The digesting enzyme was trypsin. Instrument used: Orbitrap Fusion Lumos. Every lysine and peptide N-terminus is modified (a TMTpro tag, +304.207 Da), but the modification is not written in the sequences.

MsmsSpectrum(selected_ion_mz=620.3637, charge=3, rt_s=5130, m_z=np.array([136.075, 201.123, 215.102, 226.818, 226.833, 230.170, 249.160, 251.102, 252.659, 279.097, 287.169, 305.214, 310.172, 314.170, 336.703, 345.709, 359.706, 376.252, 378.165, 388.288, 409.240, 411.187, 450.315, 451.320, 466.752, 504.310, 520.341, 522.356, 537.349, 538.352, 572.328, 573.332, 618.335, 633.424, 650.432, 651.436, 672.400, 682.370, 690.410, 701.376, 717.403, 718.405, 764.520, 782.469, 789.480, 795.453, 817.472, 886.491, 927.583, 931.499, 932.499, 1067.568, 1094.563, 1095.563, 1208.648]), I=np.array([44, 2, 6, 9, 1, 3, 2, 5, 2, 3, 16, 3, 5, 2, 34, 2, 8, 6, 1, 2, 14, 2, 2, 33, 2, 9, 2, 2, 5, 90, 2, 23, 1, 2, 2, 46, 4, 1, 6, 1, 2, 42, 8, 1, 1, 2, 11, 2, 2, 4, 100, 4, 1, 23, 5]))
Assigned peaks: 451.32: y1, 538.35: y2, 651.44: y3, 764.52: y4, 927.58: y5, 376.25: b1, 504.31: b2, 718.41: b4, 817.47: b5, 932.50: b6, 1095.56: b7, 1208.65: b8, 520.34: y2-18, 633.42: y3-18, 701.38: b4-17, 690.41: a4, 789.48: a5, 1067.57: a7, 201.12: int(IS), 215.10: int(S[Formyl]V), 251.10: int(DY-28), 279.10: int(DY), 314.17: int(S[Formyl]VV), 378.17: int(VDY), 136.08: imm(Y), 305.21: intact tag
Top candidate: AQS[Formyl]VVDYLISK
How sure: 0.85
Also possible: anything else (0.15)
Modified residues: formylation on S3
Explained intensity: 75%
Backbone bonds with an ion: 9 of 10
Precursor neutral mass: 1858.069 Da